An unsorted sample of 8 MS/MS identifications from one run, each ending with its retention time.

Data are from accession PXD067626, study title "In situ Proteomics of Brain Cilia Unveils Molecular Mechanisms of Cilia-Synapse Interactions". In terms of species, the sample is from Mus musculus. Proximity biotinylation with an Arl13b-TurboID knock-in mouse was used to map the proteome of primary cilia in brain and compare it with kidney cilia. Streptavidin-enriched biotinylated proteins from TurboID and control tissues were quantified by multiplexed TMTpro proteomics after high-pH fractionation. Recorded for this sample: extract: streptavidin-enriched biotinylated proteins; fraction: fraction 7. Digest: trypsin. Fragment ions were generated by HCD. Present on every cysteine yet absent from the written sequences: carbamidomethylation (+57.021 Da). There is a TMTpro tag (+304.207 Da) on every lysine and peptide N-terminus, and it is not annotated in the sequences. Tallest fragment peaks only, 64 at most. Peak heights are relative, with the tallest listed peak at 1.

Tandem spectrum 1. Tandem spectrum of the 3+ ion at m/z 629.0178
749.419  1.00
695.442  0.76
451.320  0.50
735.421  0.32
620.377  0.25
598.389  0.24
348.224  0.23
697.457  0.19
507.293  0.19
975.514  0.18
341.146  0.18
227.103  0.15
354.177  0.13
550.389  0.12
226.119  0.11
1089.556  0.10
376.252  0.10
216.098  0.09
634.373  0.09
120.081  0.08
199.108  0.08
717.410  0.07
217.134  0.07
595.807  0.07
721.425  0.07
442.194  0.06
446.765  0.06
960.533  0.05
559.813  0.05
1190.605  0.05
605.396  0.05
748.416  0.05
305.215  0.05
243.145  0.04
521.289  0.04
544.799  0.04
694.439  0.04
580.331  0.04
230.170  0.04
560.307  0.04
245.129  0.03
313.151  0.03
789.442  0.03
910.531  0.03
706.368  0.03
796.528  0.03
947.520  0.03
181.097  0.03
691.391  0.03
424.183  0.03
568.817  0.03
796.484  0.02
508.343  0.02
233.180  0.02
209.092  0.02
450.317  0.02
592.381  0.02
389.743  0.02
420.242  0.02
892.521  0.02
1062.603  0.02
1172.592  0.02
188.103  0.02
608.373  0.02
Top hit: AMLEPENTPFK - 0.99
Assigned peaks: 120.081 [immonium F] | 181.097 [internal TP-H2O] | 188.103 [internal NT-CO] | 199.108 [internal TP] | 209.092 [internal EP-H2O] | 216.098 [internal NT] | 217.134 [internal PF-CO] | 227.103 [internal EP] | 245.129 [internal PF] | 305.215 [tag ion] | 313.151 [internal NTP] | 341.146 [internal PEN] | 348.224 [y3^2+] | 376.252 [b1] | 389.743 [y4-H2O^2+] | 442.194 [internal PENT] | 446.765 [y5-H2O^2+] | 451.320 [y1] | 507.293 [b2] | 559.813 [y7-H2O^2+] | 560.307 [y7-NH3^2+] | 568.817 [y7^2+] | 592.381 [a3] | 598.389 [y2] | 620.377 [b3] | 695.442 [y3] | 721.425 [a4] | 749.419 [b4] | 796.484 [y4] | 892.521 [y5-H2O] | 910.531 [y5] | 947.520 [a6] | 975.514 [b6] | 1089.556 [b7] | 1172.592 [b8-H2O] | 1190.605 [b8]
Probably mixed in: DTITPQQVFVK (3+, m/z 628.71): 521.289 [b2] | 550.389 [y2] | 634.373 [b3] | 697.457 [y3] | 735.421 [b4] | 796.528 [y4] | 960.533 [b6]
Eluted at 66.1 min

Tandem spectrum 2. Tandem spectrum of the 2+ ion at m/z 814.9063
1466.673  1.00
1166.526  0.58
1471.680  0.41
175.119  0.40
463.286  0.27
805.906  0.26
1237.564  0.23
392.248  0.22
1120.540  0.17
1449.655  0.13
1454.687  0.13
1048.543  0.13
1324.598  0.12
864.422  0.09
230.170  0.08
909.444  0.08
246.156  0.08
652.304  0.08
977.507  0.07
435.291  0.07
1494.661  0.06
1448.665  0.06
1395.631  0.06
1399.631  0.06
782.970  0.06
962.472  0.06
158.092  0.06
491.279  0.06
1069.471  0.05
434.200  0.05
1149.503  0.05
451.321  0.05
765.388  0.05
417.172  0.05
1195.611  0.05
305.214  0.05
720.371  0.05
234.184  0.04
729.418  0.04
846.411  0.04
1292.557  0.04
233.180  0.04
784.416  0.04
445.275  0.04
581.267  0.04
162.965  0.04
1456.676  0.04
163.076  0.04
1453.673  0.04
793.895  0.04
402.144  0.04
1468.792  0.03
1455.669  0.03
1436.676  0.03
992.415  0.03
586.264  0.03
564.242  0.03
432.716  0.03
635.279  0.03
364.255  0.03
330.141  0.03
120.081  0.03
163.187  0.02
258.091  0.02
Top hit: SAPCGSLAFSGDR - 0.99
Assigned peaks: 120.081 [immonium F] | 158.092 [y1-NH3] | 175.119 [y1] | 258.091 [internal PC] | 305.214 [tag ion] | 330.141 [y3-NH3] | 364.255 [a1] | 392.248 [b1] | 402.144 [internal PCGS] | 417.172 [y4-NH3] | 434.200 [y4] | 435.291 [a2] | 445.275 [b2-H2O] | 463.286 [b2] | 564.242 [y5-NH3] | 581.267 [y5] | 586.264 [internal PCGSLA] | 635.279 [y6-NH3] | 652.304 [y6] | 720.371 [b4] | 765.388 [y7] | 805.906 [precursor-H2O^2+] | 846.411 [b6-H2O] | 864.422 [b6] | 909.444 [y9] | 977.507 [b7] | 1048.543 [b8] | 1069.471 [y10] | 1149.503 [y11-NH3] | 1166.526 [y11] | 1195.611 [b9] | 1237.564 [y12] | 1436.676 [b12-H2O] | 1454.687 [b12]
Eluted at 34.8 min

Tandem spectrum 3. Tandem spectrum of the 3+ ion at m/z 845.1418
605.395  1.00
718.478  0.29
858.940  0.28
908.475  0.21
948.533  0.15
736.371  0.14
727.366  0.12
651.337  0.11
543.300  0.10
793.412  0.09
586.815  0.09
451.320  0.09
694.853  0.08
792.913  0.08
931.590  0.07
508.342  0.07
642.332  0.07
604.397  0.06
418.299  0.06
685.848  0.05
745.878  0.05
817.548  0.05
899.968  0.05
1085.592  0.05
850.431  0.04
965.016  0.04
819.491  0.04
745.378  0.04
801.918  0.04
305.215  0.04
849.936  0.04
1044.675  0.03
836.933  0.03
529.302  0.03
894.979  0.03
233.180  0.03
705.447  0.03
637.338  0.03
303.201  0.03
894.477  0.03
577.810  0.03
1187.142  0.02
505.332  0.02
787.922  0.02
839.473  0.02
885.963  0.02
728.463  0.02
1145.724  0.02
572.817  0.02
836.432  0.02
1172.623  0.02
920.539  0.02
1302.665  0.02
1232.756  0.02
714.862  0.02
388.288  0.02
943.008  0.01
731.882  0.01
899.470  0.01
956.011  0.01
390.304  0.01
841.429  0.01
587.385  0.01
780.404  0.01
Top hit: ISVTNEHSESTLNVLPGK - 0.99
Assigned peaks: 303.201 [y3^2+] | 305.215 [tag ion] | 390.304 [a1] | 418.299 [b1] | 451.320 [y1] | 505.332 [b2] | 508.342 [y2] | 543.300 [b7^2+] | 577.810 [b8-H2O^2+] | 586.815 [b8^2+] | 587.385 [y3-H2O] | 604.397 [b3] | 605.395 [y3] | 642.332 [b9-H2O^2+] | 651.337 [b9^2+] | 685.848 [b10-H2O^2+] | 694.853 [b10^2+] | 705.447 [b4] | 718.478 [y4] | 736.371 [b11-H2O^2+] | 745.378 [b11^2+] | 745.878 [b11^2+ M+1] | 792.913 [b12-H2O^2+] | 793.412 [b12-NH3^2+] | 801.918 [b12^2+] | 817.548 [y5] | 819.491 [b5] | 839.473 [precursor-NH3^3+] | 849.936 [b13-H2O^2+] | 850.431 [b13-NH3^2+] | 858.940 [b13^2+] | 899.470 [b14-H2O^2+] | 899.968 [b14-NH3^2+] | 908.475 [b14^2+] | 920.539 [a6] | 931.590 [y6] | 948.533 [b6] | 956.011 [b15-H2O^2+] | 965.016 [b15^2+] | 1044.675 [y7] | 1085.592 [b7] | 1145.724 [y8] | 1172.623 [b8] | 1232.756 [y9]
Eluted at 63.3 min

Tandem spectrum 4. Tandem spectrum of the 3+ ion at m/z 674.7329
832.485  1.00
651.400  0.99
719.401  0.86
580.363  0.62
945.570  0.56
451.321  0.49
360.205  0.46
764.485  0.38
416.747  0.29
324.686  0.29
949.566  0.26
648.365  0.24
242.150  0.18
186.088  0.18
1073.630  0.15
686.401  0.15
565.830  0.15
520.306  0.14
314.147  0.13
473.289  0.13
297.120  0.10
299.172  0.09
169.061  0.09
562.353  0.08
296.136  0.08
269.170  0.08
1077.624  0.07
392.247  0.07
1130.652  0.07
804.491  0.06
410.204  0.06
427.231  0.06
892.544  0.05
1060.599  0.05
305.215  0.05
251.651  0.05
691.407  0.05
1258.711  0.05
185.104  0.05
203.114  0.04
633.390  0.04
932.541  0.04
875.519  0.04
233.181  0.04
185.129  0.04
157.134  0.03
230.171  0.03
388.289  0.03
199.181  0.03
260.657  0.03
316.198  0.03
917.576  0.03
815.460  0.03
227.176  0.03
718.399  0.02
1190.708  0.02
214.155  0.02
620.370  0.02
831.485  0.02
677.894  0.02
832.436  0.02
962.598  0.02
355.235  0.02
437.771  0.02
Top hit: SQQALLQGQLAEK - 0.99
Assigned peaks: 157.134 [internal AL-CO] | 185.129 [internal AL] | 186.088 [internal QG] | 199.181 [internal LL-CO] | 214.155 [internal LQ-CO] | 227.176 [internal LL] | 242.150 [internal LQ] | 299.172 [internal LQG] | 305.215 [tag ion] | 314.147 [internal QGQ] | 355.235 [internal LLQ] | 392.247 [b1] | 427.231 [internal LQGQ] | 437.771 [y5-H2O^2+] | 451.321 [y1] | 520.306 [b2] | 562.353 [y2-H2O] | 580.363 [y2] | 620.370 [a3] | 633.390 [y3-H2O] | 648.365 [b3] | 651.400 [y3] | 691.407 [a4] | 719.401 [b4] | 764.485 [y4] | 804.491 [a5] | 815.460 [b5-NH3] | 832.485 [b5] | 875.519 [y5-NH3] | 892.544 [y5] | 917.576 [a6] | 932.541 [y6-NH3] | 945.570 [b6] | 949.566 [y6] | 1060.599 [y7-NH3] | 1073.630 [b7] | 1077.624 [y7] | 1130.652 [b8] | 1190.708 [y8] | 1258.711 [b9]
Eluted at 52.6 min

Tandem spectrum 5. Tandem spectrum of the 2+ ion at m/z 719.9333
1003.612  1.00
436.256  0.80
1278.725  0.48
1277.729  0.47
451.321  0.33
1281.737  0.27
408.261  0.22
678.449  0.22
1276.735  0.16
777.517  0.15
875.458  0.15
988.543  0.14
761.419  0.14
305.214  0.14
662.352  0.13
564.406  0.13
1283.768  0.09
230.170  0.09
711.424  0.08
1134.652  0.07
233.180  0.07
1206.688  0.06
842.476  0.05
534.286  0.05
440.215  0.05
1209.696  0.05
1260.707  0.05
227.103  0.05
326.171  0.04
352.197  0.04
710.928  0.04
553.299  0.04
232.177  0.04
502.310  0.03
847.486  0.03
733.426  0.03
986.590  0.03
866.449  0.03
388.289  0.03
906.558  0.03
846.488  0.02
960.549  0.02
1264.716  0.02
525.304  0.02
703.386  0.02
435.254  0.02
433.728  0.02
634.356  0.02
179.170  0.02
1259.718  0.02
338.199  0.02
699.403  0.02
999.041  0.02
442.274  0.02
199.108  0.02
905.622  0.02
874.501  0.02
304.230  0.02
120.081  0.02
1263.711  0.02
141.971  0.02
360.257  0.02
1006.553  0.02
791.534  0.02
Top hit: MPEVNIK - 0.99
Assigned peaks: 199.108 [internal PE-CO] | 227.103 [internal PE] | 305.214 [tag ion] | 326.171 [internal PEV] | 408.261 [a1] | 436.256 [b1] | 440.215 [internal PEVN] | 451.321 [y1] | 502.310 [y6^2+] | 553.299 [internal PEVNI] | 564.406 [y2] | 634.356 [a3] | 662.352 [b3] | 678.449 [y3] | 710.928 [precursor-H2O^2+] | 711.424 [precursor-NH3^2+] | 733.426 [a4] | 761.419 [b4] | 777.517 [y4] | 875.458 [b5] | 906.558 [y5] | 960.549 [a6] | 986.590 [y6-NH3] | 988.543 [b6] | 1003.612 [y6]
Eluted at 54.9 min

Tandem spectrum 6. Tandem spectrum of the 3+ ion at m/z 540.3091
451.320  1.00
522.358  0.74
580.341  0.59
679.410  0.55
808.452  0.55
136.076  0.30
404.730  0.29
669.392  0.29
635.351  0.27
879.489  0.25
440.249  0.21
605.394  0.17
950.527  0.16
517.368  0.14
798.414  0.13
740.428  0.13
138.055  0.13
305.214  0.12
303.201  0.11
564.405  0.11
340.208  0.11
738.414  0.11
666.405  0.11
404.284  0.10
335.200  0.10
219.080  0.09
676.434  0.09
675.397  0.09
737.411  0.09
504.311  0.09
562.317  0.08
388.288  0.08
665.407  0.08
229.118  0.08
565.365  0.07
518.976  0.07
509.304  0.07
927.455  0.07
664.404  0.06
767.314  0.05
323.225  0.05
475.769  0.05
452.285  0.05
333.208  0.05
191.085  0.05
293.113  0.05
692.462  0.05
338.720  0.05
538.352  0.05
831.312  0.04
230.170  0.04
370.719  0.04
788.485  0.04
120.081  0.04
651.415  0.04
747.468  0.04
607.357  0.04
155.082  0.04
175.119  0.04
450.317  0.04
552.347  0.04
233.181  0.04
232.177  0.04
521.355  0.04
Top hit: FGAVEAAM[Oxidation]AK - 0.99
Assigned peaks: 120.081 [immonium F] | 191.085 [internal AM[Oxidation]-CO] | 219.080 [internal AM[Oxidation]] | 229.118 [internal VE] | 303.201 [y3-CH4SO^2+] | 305.214 [tag ion] | 335.200 [y3^2+] | 338.720 [y4-CH4SO^2+] | 370.719 [y4^2+] | 451.320 [y1] | 452.285 [b1] | 509.304 [b2] | 518.976 [precursor-CH4SO^3+] | 522.358 [y2] | 552.347 [a3] | 580.341 [b3] | 605.394 [y3-CH4SO] | 651.415 [a4] | 669.392 [y3] | 676.434 [y4-CH4SO] | 679.410 [b4] | 740.428 [y4] | 747.468 [y5-CH4SO] | 808.452 [b5] | 879.489 [b6] | 950.527 [b7]
Eluted at 47.2 min

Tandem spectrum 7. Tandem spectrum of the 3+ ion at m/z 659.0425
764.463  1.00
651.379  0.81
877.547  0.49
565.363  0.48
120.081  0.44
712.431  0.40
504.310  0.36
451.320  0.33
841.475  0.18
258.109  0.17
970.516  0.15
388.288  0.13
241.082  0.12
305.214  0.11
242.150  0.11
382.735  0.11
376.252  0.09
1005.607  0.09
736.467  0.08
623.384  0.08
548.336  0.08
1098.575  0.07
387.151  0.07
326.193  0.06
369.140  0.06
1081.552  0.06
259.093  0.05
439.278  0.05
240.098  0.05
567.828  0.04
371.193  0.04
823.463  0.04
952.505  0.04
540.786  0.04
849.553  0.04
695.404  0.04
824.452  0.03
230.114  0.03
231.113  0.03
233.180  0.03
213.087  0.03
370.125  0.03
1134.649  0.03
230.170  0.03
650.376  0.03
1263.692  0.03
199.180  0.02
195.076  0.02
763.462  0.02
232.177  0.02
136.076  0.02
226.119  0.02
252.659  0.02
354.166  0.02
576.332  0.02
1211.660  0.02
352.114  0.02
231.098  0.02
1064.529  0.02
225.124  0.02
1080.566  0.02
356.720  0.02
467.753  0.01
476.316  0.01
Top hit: AQFLIQEEFNK - 0.99
Assigned peaks: 120.081 [immonium F] | 230.114 [internal QE-CO] | 231.098 [internal EE-CO] | 240.098 [internal QE-H2O] | 241.082 [internal EE-H2O] | 242.150 [internal IQ] | 258.109 [internal QE] | 259.093 [internal EE] | 305.214 [tag ion] | 356.720 [y3^2+] | 369.140 [internal QEE-H2O] | 371.193 [internal IQE] | 376.252 [b1] | 387.151 [internal QEE] | 451.320 [y1] | 476.316 [a2] | 504.310 [b2] | 540.786 [y6-H2O^2+] | 548.336 [y2-NH3] | 565.363 [y2] | 623.384 [a3] | 651.379 [b3] | 695.404 [y3-NH3] | 712.431 [y3] | 736.467 [a4] | 764.463 [b4] | 823.463 [y4-H2O] | 824.452 [y4-NH3] | 841.475 [y4] | 849.553 [a5] | 877.547 [b5] | 952.505 [y5-H2O] | 970.516 [y5] | 1005.607 [b6] | 1080.566 [y6-H2O] | 1081.552 [y6-NH3] | 1098.575 [y6] | 1134.649 [b7] | 1211.660 [y7] | 1263.692 [b8]
Eluted at 73.2 min

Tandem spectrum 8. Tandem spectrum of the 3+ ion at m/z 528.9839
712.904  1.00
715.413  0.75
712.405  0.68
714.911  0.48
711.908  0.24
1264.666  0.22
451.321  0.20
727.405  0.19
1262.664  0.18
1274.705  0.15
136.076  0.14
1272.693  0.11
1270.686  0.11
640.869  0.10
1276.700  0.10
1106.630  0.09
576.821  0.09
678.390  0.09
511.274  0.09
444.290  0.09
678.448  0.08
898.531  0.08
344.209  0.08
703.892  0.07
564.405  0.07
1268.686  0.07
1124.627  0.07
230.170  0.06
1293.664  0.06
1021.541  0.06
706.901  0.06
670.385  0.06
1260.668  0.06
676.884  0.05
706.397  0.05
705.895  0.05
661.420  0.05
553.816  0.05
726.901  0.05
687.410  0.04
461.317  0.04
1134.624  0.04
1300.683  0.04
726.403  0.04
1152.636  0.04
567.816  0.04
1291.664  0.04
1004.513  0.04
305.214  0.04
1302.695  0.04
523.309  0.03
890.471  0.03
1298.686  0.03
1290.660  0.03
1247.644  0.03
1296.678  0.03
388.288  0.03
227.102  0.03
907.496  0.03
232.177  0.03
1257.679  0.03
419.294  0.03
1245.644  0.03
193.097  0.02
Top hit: RPEGYNLK - 0.99
Assigned peaks: 136.076 [immonium Y] | 305.214 [tag ion] | 344.209 [b3^2+] | 451.321 [y1] | 461.317 [b1] | 511.274 [b6^2+] | 523.309 [precursor-NH3^3+] | 553.816 [y7-H2O^2+] | 564.405 [y2] | 567.816 [b7^2+] | 661.420 [y3-NH3] | 670.385 [b3-NH3] | 678.448 [y3] | 687.410 [b3] | 727.405 [b4-NH3] | 890.471 [b5-NH3] | 898.531 [y5] | 907.496 [b5] | 1004.513 [b6-NH3] | 1021.541 [b6] | 1106.630 [a7] | 1124.627 [y7] | 1134.624 [b7]
Eluted at 23.3 min